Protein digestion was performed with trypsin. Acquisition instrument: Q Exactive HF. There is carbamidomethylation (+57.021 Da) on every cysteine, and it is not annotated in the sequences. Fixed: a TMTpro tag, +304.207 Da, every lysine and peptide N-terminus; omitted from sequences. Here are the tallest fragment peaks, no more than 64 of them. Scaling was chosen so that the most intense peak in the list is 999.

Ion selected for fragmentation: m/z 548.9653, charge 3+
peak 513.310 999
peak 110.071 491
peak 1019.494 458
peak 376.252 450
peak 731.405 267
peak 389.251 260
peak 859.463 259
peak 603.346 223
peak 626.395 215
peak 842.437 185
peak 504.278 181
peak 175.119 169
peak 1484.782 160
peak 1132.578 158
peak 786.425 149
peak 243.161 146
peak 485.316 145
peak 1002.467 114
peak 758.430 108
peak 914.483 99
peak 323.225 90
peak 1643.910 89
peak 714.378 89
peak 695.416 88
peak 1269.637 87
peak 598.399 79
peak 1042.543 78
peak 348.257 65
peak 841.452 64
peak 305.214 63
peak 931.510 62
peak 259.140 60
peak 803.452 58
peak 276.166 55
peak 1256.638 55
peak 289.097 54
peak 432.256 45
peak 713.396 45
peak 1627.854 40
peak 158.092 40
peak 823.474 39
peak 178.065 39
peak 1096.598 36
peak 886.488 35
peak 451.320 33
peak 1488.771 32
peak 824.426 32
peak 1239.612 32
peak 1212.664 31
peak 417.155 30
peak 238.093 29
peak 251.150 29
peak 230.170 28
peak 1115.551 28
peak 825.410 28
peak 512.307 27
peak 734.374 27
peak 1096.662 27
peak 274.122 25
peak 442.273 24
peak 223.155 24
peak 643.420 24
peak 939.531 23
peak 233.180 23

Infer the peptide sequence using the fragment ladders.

The precursor ion (m/z 548.9653, charge 3+) has a neutral mass of 1643.874 Da.

y series, C-terminal residue first, counted from water plus a proton (19.018):
y1 175.119: +156.101 = R
y2 276.166: +101.047 = T
y3 389.251: +113.085 = L/I
y4 504.278: +115.027 = D
y5 603.346: +99.068 = V
y6 731.405: +128.059 = Q
y7 859.463: +128.058 = Q
y8 1019.494: +160.031 = C(+57.02)
y9 1132.578: +113.084 = L/I
y10 1269.637: +137.059 = H
Delta (MH+ - last y): 375.24 = A with the terminal +304.21

b series, read from the N-terminus, beginning at a proton (1.007):
b1 376.252: +375.245 = A with the terminal +304.21
b2 513.310: +137.058 = H
b3 626.395: +113.085 = L/I
b4 786.425: +160.030 = C(+57.02)
b5 914.483: +128.058 = Q
b6 1042.543: +128.060 = Q
b8 1256.638: +214.095 = a gap, perhaps D + V
MH+ - H2O - last b ion: 370.23 = an unresolved gap

The peptide matched here is AHLCQQVDITR; its mass is calculated as 1643.874 Da. The ladders do not distinguish L from I.

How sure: very high, 99%
Interpreted peaks:
110.071  imm(H)
158.092  y1-NH3
175.119  y1
223.155  int. HL-CO
251.150  int. HL
259.140  y2-NH3
274.122  int. LC
276.166  y2
289.097  int. CQ
305.214  whole tag
348.257  a1
376.252  b1
389.251  y3
417.155  int. CQQ
485.316  a2
504.278  y4
513.310  b2
598.399  a3
603.346  y5
626.395  b3
713.396  y6-H2O
714.378  y6-NH3
731.405  y6
758.430  a4
786.425  b4
841.452  y7-H2O
842.437  y7-NH3
859.463  y7
886.488  a5
914.483  b5
1002.467  y8-NH3
1019.494  y8
1042.543  b6
1115.551  y9-NH3
1132.578  y9
1239.612  b8-NH3
1256.638  b8
1269.637  y10